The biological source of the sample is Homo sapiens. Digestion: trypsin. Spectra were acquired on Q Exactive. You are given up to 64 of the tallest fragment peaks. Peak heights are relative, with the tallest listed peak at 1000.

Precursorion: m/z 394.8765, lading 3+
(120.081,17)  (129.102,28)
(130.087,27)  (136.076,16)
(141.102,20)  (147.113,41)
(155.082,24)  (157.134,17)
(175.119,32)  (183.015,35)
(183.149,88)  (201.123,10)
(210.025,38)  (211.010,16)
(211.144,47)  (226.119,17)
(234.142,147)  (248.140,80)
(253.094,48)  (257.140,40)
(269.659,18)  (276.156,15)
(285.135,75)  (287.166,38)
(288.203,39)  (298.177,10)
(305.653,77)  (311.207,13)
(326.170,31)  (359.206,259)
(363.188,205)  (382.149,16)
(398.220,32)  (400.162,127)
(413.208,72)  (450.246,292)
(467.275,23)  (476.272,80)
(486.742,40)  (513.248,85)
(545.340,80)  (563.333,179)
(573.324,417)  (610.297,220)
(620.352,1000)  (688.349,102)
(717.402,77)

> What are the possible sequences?
PIFHDPISEK (confident)

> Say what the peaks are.
y1 147.113; y2 276.156; y3 363.188; y4 476.272; y5 573.324; y5++ 287.166; y6 688.349; y7++ 413.208; y8++ 486.742; b2 211.144; b4++ 248.140; b5 610.297; b5++ 305.653; y1-H2O 129.102; y1-NH3 130.087; a2 183.149; int(PIS) 298.177; int(DPI) 326.170; int(IFH) 398.220; int(FHD) 400.162; int(IFHD) 513.248; imm. F 120.081

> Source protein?
Matrix-remodeling-associated protein 5 (MXRA5, Q9NR99), residues 2542 to 2551.

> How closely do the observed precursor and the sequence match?
The calculated m/z comes out at 394.8766, for an error of -0.3 ppm.

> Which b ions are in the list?
b2, b4 and b5.

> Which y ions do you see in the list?
y1, y2, y3, y4, y5, y6, y7 and y8.